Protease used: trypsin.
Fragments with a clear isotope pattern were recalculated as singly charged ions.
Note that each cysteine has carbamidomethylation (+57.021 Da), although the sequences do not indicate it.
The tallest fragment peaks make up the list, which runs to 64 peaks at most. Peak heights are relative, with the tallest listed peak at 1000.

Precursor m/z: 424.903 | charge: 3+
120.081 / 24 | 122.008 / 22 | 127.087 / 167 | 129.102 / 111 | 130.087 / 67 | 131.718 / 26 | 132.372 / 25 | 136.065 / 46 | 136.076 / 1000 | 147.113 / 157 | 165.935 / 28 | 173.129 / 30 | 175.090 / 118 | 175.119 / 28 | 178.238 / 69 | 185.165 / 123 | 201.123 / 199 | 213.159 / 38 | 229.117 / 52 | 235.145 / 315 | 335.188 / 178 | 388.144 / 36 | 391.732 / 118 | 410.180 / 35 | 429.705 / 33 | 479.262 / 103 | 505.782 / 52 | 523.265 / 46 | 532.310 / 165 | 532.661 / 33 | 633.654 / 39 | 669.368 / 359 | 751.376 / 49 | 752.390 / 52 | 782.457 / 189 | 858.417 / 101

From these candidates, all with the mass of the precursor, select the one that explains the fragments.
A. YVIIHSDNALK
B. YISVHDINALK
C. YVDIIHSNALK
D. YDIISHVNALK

C, namely YVDIIHSNALK. Count the b and y ions that match: 2 for A, 1 for B, 7 for C and 1 for D.

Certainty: firm
Annotated peaks: y1 147.113, y5 532.310, y6 669.368, y6++ 335.188, y7 782.457, y7++ 391.732, y9++ 505.782, y1-H2O 129.102, y1-NH3 130.087, a2 235.145, int. DI-CO 201.123, int. DI 229.117, int. HSNA 410.180, int. DIIH 479.262, immonium Y 136.076